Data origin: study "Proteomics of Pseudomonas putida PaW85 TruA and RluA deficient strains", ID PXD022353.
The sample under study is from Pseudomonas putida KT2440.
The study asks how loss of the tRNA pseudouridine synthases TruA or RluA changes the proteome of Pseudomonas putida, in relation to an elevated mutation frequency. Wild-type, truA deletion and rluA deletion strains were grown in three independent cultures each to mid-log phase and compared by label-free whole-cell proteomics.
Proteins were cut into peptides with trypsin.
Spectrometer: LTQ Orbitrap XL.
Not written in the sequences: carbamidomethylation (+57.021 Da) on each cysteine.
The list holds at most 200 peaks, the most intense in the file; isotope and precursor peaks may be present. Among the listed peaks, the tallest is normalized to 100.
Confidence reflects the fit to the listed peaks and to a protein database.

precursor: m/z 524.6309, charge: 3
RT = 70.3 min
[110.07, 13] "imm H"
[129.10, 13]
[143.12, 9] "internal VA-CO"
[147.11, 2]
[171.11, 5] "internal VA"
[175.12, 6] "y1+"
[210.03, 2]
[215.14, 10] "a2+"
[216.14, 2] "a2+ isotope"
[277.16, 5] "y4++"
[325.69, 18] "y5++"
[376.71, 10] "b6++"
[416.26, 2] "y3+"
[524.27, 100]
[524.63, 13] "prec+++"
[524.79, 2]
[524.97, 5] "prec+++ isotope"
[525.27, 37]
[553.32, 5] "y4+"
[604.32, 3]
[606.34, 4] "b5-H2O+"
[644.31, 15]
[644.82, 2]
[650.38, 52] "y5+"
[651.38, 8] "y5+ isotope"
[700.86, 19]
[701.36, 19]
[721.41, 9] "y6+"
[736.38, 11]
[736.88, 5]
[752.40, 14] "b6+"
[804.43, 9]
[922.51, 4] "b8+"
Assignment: ELRPQQVAPHLQR 0.99
PTMs: none
Molecular formula: C68H114N24O19
Calculated monoisotopic mass: 1570.8692 Da
Error: +1.1 ppm
Cleavages seen: 6 of 12
Source protein: Amino-acid acetyltransferase (argA, P0A0Z9)
Order not fixed by the main ion series: E1-Q6, L11-Q12